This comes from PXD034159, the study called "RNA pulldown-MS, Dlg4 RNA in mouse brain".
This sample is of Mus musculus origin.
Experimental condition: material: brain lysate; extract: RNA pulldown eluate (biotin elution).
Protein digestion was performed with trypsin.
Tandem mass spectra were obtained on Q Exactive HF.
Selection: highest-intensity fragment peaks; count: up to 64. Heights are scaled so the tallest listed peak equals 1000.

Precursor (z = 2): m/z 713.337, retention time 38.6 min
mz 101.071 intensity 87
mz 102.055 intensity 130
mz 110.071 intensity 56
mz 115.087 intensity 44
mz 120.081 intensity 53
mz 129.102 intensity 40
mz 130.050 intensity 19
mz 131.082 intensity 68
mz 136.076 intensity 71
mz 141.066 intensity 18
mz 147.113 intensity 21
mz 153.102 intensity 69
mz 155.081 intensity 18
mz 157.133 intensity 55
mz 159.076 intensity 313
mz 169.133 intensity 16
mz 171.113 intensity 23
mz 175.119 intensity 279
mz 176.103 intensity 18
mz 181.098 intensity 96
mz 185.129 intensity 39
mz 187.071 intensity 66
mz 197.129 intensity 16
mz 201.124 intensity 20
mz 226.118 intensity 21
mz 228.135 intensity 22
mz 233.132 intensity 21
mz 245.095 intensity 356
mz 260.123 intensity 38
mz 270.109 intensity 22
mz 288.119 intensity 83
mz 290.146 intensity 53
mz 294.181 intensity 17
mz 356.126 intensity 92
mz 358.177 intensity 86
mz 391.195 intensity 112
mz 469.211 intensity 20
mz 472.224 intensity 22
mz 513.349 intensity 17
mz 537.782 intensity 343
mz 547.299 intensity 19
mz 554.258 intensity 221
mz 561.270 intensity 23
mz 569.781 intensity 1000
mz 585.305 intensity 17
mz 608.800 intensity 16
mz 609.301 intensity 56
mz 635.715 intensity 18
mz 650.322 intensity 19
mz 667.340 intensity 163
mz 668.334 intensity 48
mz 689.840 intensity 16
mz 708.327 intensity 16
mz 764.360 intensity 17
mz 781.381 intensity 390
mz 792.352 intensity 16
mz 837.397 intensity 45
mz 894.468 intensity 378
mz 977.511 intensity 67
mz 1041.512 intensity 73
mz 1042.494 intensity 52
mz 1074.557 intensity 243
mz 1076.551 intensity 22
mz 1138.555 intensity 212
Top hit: TGQ(+0.98)PM(+15.99)INLYTDR
Reliability: 99%
Modifications: deamidation on Q3 and oxidation on M5
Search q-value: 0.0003
Residues the ladder does not order: T1-G2
Interpreted peaks: 569.781 = y9 2+, 781.381 = y6, 894.468 = y7, 245.095 = int PM(+15.99), 537.782 = y9-CH4SO 2+, 159.076 = b2, 175.119 = y1, 1074.557 = y9-CH4SO, 554.258 = y4, 1138.555 = y9, 667.340 = y5, 391.195 = y3, 358.177 = int PM(+15.99)I, 288.119 = b3, 1041.512 = y8, 136.076 = immonium Y, 131.082 = a2, 977.511 = y8-CH4SO, 187.071 = int GQ(+0.98), 290.146 = y2, 260.123 = a3, 561.270 = y9-NH3 2+, 228.135 = int IN, 472.224 = int PM(+15.99)IN, 270.109 = b3-H2O, 141.066 = b2-H2O, 585.305 = int PM(+15.99)INL, 764.360 = y6-NH3